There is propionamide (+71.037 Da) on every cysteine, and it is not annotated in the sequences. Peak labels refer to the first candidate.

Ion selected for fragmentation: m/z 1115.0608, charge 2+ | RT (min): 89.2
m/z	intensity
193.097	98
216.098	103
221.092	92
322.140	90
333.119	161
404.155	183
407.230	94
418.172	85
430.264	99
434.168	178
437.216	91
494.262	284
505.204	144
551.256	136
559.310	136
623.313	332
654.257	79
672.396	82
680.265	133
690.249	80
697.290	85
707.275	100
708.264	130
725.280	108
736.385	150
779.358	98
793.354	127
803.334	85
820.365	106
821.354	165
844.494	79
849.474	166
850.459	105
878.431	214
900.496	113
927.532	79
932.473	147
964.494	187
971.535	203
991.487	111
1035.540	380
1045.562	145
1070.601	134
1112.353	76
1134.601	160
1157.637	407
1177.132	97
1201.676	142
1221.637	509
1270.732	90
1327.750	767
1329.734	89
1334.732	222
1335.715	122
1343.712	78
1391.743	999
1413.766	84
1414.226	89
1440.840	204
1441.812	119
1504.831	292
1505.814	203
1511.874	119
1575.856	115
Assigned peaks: y13 = 1391.743; y13-CH4SO = 1327.750; y11 = 1221.637; y11-CH4SO = 1157.637; y9 = 1035.540; y5 = 623.313; y14 = 1504.831; y4 = 494.262; y12 = 1334.732; y9-CH4SO = 971.535; y8 = 964.494; internal NW[+31.9898]A = 404.155; internal TNW[+31.9898] = 434.168; y7 = 849.474; b7-NH3 = 821.354; internal NW[+31.9898] = 333.119; y10 = 1134.601; y6 = 736.385; internal TNW[+31.9898]A = 505.204; y5-CH4SO = 559.310; y10-CH4SO = 1070.601; b6-NH3 = 708.264; y15-CH4SO = 1511.874; y15 = 1575.856; b6 = 725.280; b7-H2O = 820.365; internal TN = 216.098; b6-H2O = 707.275; y4-CH4SO = 430.264; a2 = 193.097; y3 = 407.230; b2 = 221.092; y12-CH4SO = 1270.732; b3 = 322.140; a6 = 697.290; b4-H2O = 418.172; y6-CH4SO = 672.396; b5 = 654.257
Best hit: GYTNW[+31.9898]AIGLSVADLIESM[+15.9949]LK
How sure: highly likely
Formula: C99H157N23O33S
Calculated mass: 2228.1035 Da
Precursor error: +1.6 ppm
Explained intensity: 72%
Residues the ladder does not order: G1-Y2, N4-W5, M18-K20

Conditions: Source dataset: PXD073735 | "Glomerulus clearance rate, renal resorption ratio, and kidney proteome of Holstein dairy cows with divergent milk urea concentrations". The sample was obtained from Bos taurus. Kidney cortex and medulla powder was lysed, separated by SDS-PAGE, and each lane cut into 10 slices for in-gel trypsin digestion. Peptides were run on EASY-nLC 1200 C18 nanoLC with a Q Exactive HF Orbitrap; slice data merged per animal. Sample details: strain: German Holstein; material: kidney cortex and medulla; medium: total mixed ration, 15% crude protein. Proteolysis was carried out with trypsin. The instrument was Q Exactive HF.